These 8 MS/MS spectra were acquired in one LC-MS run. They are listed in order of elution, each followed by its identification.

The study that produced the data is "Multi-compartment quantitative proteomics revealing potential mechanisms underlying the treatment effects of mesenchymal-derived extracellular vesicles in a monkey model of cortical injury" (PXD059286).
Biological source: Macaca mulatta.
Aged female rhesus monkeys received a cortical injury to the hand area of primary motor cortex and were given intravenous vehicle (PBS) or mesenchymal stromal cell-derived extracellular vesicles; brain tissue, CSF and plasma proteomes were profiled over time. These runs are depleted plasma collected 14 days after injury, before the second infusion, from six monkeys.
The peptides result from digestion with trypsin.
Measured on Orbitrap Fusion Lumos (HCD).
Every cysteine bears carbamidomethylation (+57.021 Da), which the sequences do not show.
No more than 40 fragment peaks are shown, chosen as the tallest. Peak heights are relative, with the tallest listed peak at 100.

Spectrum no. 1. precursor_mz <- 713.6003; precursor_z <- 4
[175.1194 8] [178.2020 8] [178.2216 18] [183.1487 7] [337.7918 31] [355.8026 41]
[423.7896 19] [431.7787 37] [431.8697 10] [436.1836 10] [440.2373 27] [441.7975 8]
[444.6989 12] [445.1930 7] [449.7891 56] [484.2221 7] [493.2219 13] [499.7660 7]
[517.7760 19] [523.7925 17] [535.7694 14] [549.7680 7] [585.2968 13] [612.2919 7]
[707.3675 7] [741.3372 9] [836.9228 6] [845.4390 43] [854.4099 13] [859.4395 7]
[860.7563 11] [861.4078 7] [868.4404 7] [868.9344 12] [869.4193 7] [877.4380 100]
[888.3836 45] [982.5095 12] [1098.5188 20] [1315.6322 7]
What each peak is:
m/z 175.1194: y1 +R
m/z 440.2373: y4 +HGA
m/z 612.2919: y6 +GD
m/z 741.3372: y7 +E
m/z 854.4099: y8 +I
m/z 982.5095: y9 +K
m/z 877.4380: y16(2+)
m/z 585.2968: y16(3+)
m/z 888.3836: b8
m/z 444.6989: b8(2+)
m/z 493.2219: b9(2+) +P
m/z 1098.5188: b10 +L
m/z 549.7680: b10(2+)
m/z 869.4193: b24(3+)
m/z 845.4390: y16-64(2+)
m/z 868.4404: y16-18(2+)
m/z 868.9344: y16-17(2+)
m/z 436.1836: b8-17(2+)
m/z 484.2221: b9-18(2+)
First choice: SGQSEDRQPLPGQQM(+15.99)TLKIEGDHGAR
Est. probability: 90%
Intensity explained: 52%
Cleavages seen: 10 of 25
Neutral mass: 2850.372 Da

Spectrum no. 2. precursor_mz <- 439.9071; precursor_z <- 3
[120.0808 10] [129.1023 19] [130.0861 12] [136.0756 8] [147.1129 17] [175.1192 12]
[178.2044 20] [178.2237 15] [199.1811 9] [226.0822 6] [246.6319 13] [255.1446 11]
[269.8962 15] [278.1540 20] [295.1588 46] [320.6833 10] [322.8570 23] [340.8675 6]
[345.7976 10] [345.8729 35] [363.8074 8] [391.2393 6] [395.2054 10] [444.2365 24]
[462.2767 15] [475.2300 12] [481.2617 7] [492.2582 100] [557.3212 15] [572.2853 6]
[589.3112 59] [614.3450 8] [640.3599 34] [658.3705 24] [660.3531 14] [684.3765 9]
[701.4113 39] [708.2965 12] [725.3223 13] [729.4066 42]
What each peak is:
m/z 175.1192: y1 +R
m/z 395.2054: y3 +GY
m/z 492.2582: y4 +P
m/z 246.6319: y4(2+)
m/z 589.3112: y5 +P
m/z 295.1588: y5(2+)
m/z 660.3531: y6 +A
m/z 444.2365: b3 +RWT
m/z 557.3212: b4 +L
m/z 658.3705: b5 +T
m/z 729.4066: b6 +A
m/z 475.2300: y4-17
m/z 572.2853: y5-17
m/z 640.3599: b5-18
m/z 320.6833: b5-18(2+)
m/z 701.4113: a6
m/z 136.0756: Y immonium
First choice: RWTLTAPPGYR
Est. probability: 99%
Intensity explained: 60%
Cleavages seen: 7 of 10
Neutral mass: 1316.699 Da

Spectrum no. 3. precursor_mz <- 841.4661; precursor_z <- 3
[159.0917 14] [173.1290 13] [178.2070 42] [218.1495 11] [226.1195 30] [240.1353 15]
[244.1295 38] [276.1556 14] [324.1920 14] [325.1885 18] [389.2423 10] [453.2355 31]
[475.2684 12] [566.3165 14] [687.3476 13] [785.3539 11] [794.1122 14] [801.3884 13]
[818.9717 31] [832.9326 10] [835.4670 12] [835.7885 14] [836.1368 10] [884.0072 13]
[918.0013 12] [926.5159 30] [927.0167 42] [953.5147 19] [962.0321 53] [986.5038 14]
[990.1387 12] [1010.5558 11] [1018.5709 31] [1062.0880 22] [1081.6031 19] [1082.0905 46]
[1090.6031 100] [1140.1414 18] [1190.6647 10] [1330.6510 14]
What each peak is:
m/z 818.9717: y14(2+)
m/z 926.5159: y16(2+) +SQ
m/z 962.0321: y17(2+) +A
m/z 1018.5709: y18(2+) +L
m/z 1062.0880: y19(2+) +S
m/z 1090.6031: y20(2+) +G
m/z 1140.1414: y21(2+) +V
m/z 1190.6647: y22(2+) +T
m/z 794.1122: y22(3+)
m/z 244.1295: b3 +AAT
m/z 918.0013: y16-17(2+)
m/z 953.5147: y17-17(2+)
m/z 1081.6031: y20-18(2+)
m/z 1082.0905: y20-17(2+)
m/z 226.1195: b3-18
m/z 325.1885: b4-18
m/z 835.4670: precursor-18(3+)
m/z 835.7885: precursor-17(3+)
m/z 927.0167: y16(2+) iso1
First choice: AATVGSLASQPLQERAQALGERLR
Est. probability: 90%
Intensity explained: 64%
Cleavages seen: 8 of 23
Protein match: Apolipoprotein E (APOE, I2CYL7)
Neutral mass: 2521.376 Da

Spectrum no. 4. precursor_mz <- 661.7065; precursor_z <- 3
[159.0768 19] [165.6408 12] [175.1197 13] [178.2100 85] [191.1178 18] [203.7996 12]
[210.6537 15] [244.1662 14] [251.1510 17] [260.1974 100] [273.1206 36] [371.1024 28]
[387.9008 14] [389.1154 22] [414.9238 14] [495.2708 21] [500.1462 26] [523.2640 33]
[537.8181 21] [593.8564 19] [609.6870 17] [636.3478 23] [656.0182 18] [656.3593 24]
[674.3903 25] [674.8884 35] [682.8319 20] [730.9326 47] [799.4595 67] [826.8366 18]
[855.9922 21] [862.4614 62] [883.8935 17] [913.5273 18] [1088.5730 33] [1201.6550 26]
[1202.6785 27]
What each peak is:
m/z 260.1974: y2 +LK
m/z 674.3903: y12(2+)
m/z 730.9326: y13(2+) +L
m/z 799.4595: y14(2+) +H
m/z 159.0768: b2 +SA
m/z 273.1206: b3 +N
m/z 523.2640: b5 +LH
m/z 636.3478: b6 +L
m/z 593.8564: b11(2+)
m/z 862.4614: b16(2+)
m/z 495.2708: a5
m/z 251.1510: int LH
m/z 674.8884: y12(2+) iso1
First choice: SANLHLPRLAITGTYDLK
Est. probability: 90%
Intensity explained: 48%
Cleavages seen: 7 of 17
Neutral mass: 1982.098 Da

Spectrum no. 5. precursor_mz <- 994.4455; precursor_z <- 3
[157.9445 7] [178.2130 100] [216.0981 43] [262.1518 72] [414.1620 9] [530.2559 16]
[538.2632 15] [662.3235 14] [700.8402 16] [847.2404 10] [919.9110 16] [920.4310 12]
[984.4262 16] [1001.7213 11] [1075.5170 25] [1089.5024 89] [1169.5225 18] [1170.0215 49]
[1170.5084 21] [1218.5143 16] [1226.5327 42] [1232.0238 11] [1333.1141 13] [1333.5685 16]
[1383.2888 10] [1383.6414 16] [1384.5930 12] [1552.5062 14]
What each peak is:
m/z 262.1518: y2 +SR
m/z 662.3235: y5 +RED
m/z 1075.5170: y9
m/z 538.2632: y9(2+)
m/z 700.8402: y12(2+) +PLD
m/z 919.9110: y15(2+) +CFM
m/z 984.4262: y16(2+) +E
m/z 1089.5024: y18(2+) +PI
m/z 1169.5225: y19(2+) +C
m/z 1226.5327: y20(2+) +N
m/z 1333.1141: y22(2+) +NV
m/z 1383.6414: y23(2+) +T
m/z 216.0981: b2 +TN
m/z 530.2559: b5 +TNV
m/z 414.1620: b4-17
m/z 1170.0215: y19(2+) iso1
First choice: TNTNVNCPIECFMPLDVQADREDSR
Est. probability: 90%
Intensity explained: 66%
Cleavages seen: 11 of 24
Protein match: Fibronectin (FN1, G7N8U7)
Neutral mass: 2980.315 Da

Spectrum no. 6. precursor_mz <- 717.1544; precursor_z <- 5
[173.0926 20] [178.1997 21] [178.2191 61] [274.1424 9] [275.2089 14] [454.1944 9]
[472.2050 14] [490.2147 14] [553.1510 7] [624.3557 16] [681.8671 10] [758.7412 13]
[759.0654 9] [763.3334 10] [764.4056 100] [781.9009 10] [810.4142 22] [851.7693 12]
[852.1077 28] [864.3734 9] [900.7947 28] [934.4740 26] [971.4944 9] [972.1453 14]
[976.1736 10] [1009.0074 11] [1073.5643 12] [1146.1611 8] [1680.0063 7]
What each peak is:
m/z 275.2089: y2 +KK
m/z 624.3557: y10(2+)
m/z 681.8671: y11(2+) +D
m/z 781.9009: y13(2+) +EA
m/z 810.4142: y14(2+) +G
m/z 764.4056: y20(3+)
m/z 851.7693: y22(3+) +FD
m/z 900.7947: y23(3+) +F
m/z 934.4740: y24(3+) +T
m/z 173.0926: b2 +TA
m/z 274.1424: b3 +T
m/z 490.2147: b5 +SE
m/z 472.2050: b5-18
m/z 763.3334: b7-18
m/z 864.3734: b8-18
m/z 852.1077: y22(3+) iso1
First choice: TATSEYQTFFDPRTFGLGEADCGLRPLFEKK
Est. probability: 90%
Intensity explained: 64%
Cleavages seen: 12 of 30
Neutral mass: 3580.736 Da

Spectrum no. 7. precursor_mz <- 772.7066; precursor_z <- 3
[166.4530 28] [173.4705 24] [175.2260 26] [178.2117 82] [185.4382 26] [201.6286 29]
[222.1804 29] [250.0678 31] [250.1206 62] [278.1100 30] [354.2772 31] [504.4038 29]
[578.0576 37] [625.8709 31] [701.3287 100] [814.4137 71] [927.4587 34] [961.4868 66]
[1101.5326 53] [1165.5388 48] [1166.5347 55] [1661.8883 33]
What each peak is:
m/z 701.3287: y5
m/z 814.4137: y6 +L
m/z 961.4868: y7 +F
m/z 1165.5388: y9 +GM(+15.99)
m/z 1101.5326: y18(2+)
m/z 278.1100: b2 +NY
m/z 250.1206: a2
m/z 1166.5347: y9 iso1
First choice: NYAEAKDVFLGM(+15.99)FLYEYAR
Est. probability: 90%
Intensity explained: 51%
Cleavages seen: 6 of 18
Neutral mass: 2315.098 Da

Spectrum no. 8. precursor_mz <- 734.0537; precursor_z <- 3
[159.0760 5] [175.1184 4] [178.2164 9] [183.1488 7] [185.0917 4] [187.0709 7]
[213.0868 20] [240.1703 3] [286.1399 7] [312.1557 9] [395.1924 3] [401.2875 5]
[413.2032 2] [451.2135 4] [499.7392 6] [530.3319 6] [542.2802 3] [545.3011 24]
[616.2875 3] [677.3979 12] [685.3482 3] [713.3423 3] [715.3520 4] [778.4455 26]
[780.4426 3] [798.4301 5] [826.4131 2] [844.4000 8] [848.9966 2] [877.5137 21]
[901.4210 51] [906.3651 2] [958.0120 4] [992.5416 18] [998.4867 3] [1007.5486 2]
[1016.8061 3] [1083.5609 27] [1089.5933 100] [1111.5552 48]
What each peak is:
m/z 175.1184: y1 +R
m/z 401.2875: y3 +LL
m/z 530.3319: y4 +E
m/z 677.3979: y5 +F
m/z 778.4455: y6 +T
m/z 877.5137: y7 +V
m/z 992.5416: y8 +D
m/z 1089.5933: y9 +P
m/z 545.3011: y9(2+)
m/z 958.0120: y16(2+)
m/z 1007.5486: y17(2+) +V
m/z 187.0709: b2 +DA
m/z 286.1399: b3 +V
m/z 715.3520: b6 +LRC
m/z 844.4000: b7 +E
m/z 901.4210: b8 +G
m/z 451.2135: b8(2+)
m/z 499.7392: b9(2+) +P
m/z 1111.5552: b10 +I
m/z 159.0760: a2
m/z 1083.5609: a10
m/z 185.0917: int PD-28
m/z 213.0868: int PD
m/z 312.1557: int PDV
m/z 413.2032: int PDVT
First choice: DAVLRCEGPIPDVTFELLR
Est. probability: 99%
Intensity explained: 89%
Cleavages seen: 14 of 18
Neutral mass: 2199.139 Da